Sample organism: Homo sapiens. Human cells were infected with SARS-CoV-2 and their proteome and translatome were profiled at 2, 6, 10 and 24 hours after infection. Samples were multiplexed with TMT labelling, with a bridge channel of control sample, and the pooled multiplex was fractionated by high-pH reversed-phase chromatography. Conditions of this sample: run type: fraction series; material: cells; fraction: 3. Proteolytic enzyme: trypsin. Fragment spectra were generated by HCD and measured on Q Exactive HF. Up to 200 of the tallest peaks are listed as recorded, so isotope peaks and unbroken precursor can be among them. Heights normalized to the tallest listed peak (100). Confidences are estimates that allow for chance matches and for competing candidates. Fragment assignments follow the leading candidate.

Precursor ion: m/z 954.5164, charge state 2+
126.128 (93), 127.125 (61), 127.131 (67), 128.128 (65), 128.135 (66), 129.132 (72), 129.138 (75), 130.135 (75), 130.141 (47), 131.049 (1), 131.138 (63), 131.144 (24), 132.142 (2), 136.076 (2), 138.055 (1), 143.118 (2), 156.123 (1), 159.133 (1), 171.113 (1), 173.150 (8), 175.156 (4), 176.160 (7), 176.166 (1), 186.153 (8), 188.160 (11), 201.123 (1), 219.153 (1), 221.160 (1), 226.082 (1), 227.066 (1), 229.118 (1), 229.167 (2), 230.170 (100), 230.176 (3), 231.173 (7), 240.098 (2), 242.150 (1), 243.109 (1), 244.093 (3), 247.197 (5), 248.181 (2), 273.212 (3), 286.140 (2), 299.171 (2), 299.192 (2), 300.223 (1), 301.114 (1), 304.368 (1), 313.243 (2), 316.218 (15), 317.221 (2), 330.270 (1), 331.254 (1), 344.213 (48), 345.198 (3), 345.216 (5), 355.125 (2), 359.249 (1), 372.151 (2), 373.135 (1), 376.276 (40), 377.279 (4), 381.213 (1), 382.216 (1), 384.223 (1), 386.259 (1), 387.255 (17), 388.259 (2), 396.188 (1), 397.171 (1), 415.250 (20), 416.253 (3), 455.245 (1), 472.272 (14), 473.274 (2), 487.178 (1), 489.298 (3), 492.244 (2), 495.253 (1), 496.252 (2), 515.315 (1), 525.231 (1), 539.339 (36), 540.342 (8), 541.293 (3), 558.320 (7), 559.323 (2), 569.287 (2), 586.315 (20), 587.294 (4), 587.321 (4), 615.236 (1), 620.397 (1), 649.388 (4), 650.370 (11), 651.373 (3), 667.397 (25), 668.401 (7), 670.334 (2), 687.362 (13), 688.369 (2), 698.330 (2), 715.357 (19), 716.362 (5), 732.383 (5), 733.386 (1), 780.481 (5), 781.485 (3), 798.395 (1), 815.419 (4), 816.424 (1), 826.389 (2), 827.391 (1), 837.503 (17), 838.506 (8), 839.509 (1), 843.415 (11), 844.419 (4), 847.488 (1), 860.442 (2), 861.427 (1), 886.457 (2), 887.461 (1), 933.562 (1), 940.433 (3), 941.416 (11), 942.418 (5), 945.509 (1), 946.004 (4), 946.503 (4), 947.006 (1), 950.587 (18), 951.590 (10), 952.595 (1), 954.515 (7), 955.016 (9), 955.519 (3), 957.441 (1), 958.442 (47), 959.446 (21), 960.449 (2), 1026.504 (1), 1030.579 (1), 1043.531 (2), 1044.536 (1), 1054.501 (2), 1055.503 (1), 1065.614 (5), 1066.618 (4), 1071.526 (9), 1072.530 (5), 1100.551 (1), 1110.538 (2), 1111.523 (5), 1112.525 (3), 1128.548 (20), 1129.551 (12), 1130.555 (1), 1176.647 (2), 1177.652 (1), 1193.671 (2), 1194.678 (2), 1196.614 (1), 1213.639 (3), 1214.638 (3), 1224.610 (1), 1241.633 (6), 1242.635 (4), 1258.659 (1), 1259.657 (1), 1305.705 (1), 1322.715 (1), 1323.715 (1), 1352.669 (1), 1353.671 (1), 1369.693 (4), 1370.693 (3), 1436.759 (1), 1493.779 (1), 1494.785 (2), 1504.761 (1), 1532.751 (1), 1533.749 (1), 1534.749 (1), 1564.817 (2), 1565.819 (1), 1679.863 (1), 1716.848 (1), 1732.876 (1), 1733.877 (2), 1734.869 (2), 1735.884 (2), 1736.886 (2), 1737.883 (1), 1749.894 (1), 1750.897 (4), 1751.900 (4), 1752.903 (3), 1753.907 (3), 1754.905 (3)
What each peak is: 126.128 -> reporter ion, 127.125 -> reporter ion, 127.131 -> reporter ion, 128.128 -> reporter ion, 128.135 -> reporter ion, 129.132 -> reporter ion, 129.138 -> reporter ion, 130.135 -> reporter ion, 130.141 -> reporter ion, 131.138 -> reporter ion, 131.144 -> reporter ion, 132.142 -> reporter ion+i, 136.076 -> imm Y, 143.118 -> internal LG-CO, 171.113 -> internal LG, 201.123 -> internal DL-CO, 226.082 -> internal NE-H2O, 229.118 -> internal DL, 230.170 -> whole tag, 231.173 -> whole tag+i, 242.150 -> internal IQ, 243.109 -> internal AGN, 244.093 -> internal NE, 286.140 -> internal DLG, 299.171 -> internal GIQ, 301.114 -> internal GNE, 316.218 -> a(1), 317.221 -> a(1)+i, 344.213 -> b(1), 345.216 -> b(1)+i, 355.125 -> internal EQD-H2O, 359.249 -> y(1)-NH3, 372.151 -> internal NEQ, 373.135 -> internal EQD, 376.276 -> y(1), 377.279 -> y(1)+i, 387.255 -> a(2), 388.259 -> a(2)+i, 415.250 -> b(2), 416.253 -> b(2)+i, 455.245 -> b(3)-NH3, 472.272 -> b(3), 473.274 -> b(3)+i, 487.178 -> internal NEQD, 539.339 -> y(2), 540.342 -> y(2)+i, 558.320 -> a(4), 559.323 -> a(4)+i, 569.287 -> b(4)-NH3, 586.315 -> b(4), 587.321 -> b(4)+i, 649.388 -> y(3)-H2O, 650.370 -> y(3)-NH3, 651.373 -> y(3)-NH3+i, 667.397 -> y(3), 668.401 -> y(3)+i, 687.362 -> a(5), 688.369 -> a(5)+i, 698.330 -> b(5)-NH3, 715.357 -> b(5), 716.362 -> b(5)+i, 780.481 -> y(4), 781.485 -> y(4)+i, 815.419 -> a(6), 816.424 -> a(6)+i, 826.389 -> b(6)-NH3, 827.391 -> b(6)-NH3+i, 837.503 -> y(5), 838.506 -> y(5)+i, 839.509 -> y(5)+2i, 843.415 -> b(6), 844.419 -> b(6)+i, 933.562 -> y(6)-NH3, 940.433 -> b(7)-H2O, 941.416 -> b(7)-NH3, 942.418 -> b(7)-NH3+i, 945.509 -> precursor-H2O²⁺, 946.004 -> precursor-NH3²⁺, 946.503 -> precursor-NH3²⁺+i, 947.006 -> precursor-NH3²⁺+2i, 950.587 -> y(6), 951.590 -> y(6)+i, 952.595 -> y(6)+2i, 954.515 -> precursor²⁺, 955.016 -> precursor²⁺+i, 955.519 -> precursor²⁺+2i, 958.442 -> b(7), 959.446 -> b(7)+i, 960.449 -> b(7)+2i, 1043.531 -> a(8), 1044.536 -> a(8)+i, 1054.501 -> b(8)-NH3, 1055.503 -> b(8)-NH3+i, 1065.614 -> y(7), 1066.618 -> y(7)+i, 1071.526 -> b(8), 1072.530 -> b(8)+i, 1100.551 -> a(9), 1110.538 -> b(9)-H2O, 1111.523 -> b(9)-NH3, 1112.525 -> b(9)-NH3+i, 1128.548 -> b(9), 1129.551 -> b(9)+i, 1130.555 -> b(9)+2i, 1176.647 -> y(8)-NH3, 1177.652 -> y(8)-NH3+i, 1193.671 -> y(8), 1194.678 -> y(8)+i, 1213.639 -> a(10), 1214.638 -> a(10)+i, 1224.610 -> b(10)-NH3, 1241.633 -> b(10), 1242.635 -> b(10)+i, 1322.715 -> y(9), 1323.715 -> y(9)+i, 1352.669 -> b(11)-NH3, 1353.671 -> b(11)-NH3+i, 1369.693 -> b(11), 1370.693 -> b(11)+i, 1436.759 -> y(10), 1493.779 -> y(11), 1504.761 -> a(12), 1532.751 -> b(12), 1533.749 -> b(12)+i, 1534.749 -> b(12)+2i, 1564.817 -> y(12), 1565.819 -> y(12)+i
Hits:
1. [TMT6plex]-NAGNEQDLGIQYK[TMT6plex], probability 99%
Chemical formula: C77[13C]8H136N20[15N]2O27
Explained intensity: 91%
Bonds covered: 12 of 12
Precursor neutral mass: 1907.018 Da
Residues the ladder does not order: none